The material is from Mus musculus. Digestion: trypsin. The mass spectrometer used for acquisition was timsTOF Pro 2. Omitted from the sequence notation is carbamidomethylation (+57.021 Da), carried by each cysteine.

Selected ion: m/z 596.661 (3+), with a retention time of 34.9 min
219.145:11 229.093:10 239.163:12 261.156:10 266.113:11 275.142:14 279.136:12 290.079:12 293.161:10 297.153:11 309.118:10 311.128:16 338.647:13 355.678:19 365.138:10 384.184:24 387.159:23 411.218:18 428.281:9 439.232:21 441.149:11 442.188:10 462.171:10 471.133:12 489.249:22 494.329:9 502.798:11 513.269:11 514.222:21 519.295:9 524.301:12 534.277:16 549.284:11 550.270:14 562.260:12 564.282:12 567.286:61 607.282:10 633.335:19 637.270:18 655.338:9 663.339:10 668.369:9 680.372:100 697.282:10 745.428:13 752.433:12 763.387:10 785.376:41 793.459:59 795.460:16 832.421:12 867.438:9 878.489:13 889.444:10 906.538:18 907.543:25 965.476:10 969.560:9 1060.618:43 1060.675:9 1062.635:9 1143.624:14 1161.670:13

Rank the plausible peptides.
NNVADITGPIILQTYR - firm, 99%

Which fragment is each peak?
{"680.372": "y5", "567.286": "y4", "793.459": "y6", "1060.618": "y9", "785.376": "b8", "439.232": "y3", "514.222": "b5", "906.538": "y7", "550.270": "y4-NH3", "275.142": "y4-H2O++", "1161.670": "y10", "549.284": "y4-H2O", "663.339": "y5-NH3", "229.093": "b2"}

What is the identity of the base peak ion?
The peak at m/z 680.372 is y5: the last 5 residues (LQTYR), charge 1+.

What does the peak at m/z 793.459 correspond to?
m/z 793.459 = y6; the last 6 residues (ILQTYR), charge 1+.